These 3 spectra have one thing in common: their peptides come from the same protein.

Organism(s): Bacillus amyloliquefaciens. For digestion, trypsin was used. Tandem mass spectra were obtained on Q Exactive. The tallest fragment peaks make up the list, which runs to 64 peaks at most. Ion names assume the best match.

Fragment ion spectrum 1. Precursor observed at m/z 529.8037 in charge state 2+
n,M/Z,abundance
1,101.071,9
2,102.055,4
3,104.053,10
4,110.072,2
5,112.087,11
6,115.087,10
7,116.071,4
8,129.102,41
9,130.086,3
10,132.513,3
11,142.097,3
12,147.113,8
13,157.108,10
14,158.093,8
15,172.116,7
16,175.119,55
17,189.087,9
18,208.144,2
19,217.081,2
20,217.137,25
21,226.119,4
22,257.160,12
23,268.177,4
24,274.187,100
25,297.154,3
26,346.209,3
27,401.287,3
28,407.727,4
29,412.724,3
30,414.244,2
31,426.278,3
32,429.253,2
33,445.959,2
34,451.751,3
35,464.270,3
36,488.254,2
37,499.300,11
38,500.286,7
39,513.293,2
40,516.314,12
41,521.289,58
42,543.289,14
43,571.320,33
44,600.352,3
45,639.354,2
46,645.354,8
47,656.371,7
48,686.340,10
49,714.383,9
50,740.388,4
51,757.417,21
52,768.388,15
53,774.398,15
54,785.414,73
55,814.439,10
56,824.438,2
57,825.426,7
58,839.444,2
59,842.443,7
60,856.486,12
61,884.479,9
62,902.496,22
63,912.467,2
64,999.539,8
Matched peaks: {"175.119": "y1+ +R", "274.187": "y2+ +V", "516.314": "y4+ +IE", "645.354": "y5+ +E", "774.398": "y6+ +E", "902.496": "y7+ +K", "451.751": "y7++", "414.244": "b3+ +RKE", "543.289": "b4+ +E", "656.371": "b5+ +I", "785.414": "b6+ +E", "884.479": "b7+ +V", "157.108": "y1-H2O+", "158.093": "y1-NH3+", "257.160": "y2-NH3+", "268.177": "b2-NH3+", "768.388": "b6-NH3+", "757.417": "a6+", "856.486": "a7+", "521.289": "p-NH3++", "102.055": "immonium E", "112.087": "immonium R-NH3"}
Hits:
1) RKEEIEVR: 0.99
Probably co-isolated: MLKDPQAQK (2+, m/z 529.79): y1+ 147.113, y3+ 346.209, b4+ 488.254, y5+ 571.320, y7+ 814.439

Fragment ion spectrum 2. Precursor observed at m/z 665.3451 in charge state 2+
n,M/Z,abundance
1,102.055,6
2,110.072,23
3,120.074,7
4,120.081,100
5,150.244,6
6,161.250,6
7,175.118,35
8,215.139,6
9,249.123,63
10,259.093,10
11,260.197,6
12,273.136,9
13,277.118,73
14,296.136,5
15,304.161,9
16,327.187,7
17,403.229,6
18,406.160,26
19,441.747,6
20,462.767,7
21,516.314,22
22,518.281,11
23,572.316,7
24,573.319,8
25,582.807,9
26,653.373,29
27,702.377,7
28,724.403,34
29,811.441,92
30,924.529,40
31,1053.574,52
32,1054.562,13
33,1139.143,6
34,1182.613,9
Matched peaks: {"175.118": "y1+ +R", "304.161": "y2+ +E", "403.229": "y3+ +V", "516.314": "y4+ +L", "653.373": "y5+ +H", "327.187": "y5++", "724.403": "y6+ +A", "811.441": "y7+ +S", "924.529": "y8+ +L", "462.767": "y8++", "1053.574": "y9+ +E", "1182.613": "y10+ +E", "277.118": "b2+ +FE", "406.160": "b3+ +E", "518.281": "y9-H2O++", "582.807": "y10-H2O++", "249.123": "a2+", "259.093": "internal EE", "296.136": "internal SAH", "102.055": "immonium E", "110.072": "immonium H", "120.081": "immonium F"}
Hits:
1) FEELSAHLVER: 0.99

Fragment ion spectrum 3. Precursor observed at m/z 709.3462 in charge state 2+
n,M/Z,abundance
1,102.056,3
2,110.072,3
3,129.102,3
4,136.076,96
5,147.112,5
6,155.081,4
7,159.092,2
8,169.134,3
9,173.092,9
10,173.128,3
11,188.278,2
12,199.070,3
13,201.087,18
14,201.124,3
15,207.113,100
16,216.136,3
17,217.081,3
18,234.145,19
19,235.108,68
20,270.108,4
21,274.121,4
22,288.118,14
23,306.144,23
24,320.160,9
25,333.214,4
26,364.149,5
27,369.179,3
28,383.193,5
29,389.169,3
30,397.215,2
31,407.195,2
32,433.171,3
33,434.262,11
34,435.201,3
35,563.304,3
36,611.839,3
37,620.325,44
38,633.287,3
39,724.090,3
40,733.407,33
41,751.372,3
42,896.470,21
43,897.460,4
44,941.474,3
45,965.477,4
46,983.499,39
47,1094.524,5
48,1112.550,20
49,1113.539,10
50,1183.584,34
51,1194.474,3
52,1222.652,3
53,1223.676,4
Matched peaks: {"147.112": "y1+ +K", "234.145": "y2+ +S", "333.214": "y3+ +V", "434.262": "y4+ +T", "563.304": "y5+ +E", "620.325": "y6+ +G", "733.407": "y7+ +L", "896.470": "y8+ +Y", "983.499": "y9+ +S", "1112.550": "y10+ +E", "1183.584": "y11+ +A", "235.108": "b2+ +AY", "306.144": "b3+ +A", "129.102": "y1-H2O+", "216.136": "y2-H2O+", "207.113": "a2+", "173.092": "internal AE-CO", "173.128": "internal TV-CO", "199.070": "internal ES-H2O", "201.087": "internal AE", "201.124": "internal TV", "217.081": "internal ES", "270.108": "internal AES-H2O", "288.118": "internal AES", "364.149": "internal YAE", "102.056": "immonium E", "136.076": "immonium Y"}
Hits:
1) AYAESYLGETVSK: 0.99

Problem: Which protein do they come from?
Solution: Chaperone protein DnaK (dnaK, A0AAP3YCW6).

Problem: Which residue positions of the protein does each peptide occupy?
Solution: AYAESYLGETVSK (99-111), FEELSAHLVER (275-285), RKEEIEVR (499-506).

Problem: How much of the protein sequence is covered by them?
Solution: The sequence coverage is 32 of 612 residues, equal to 5%.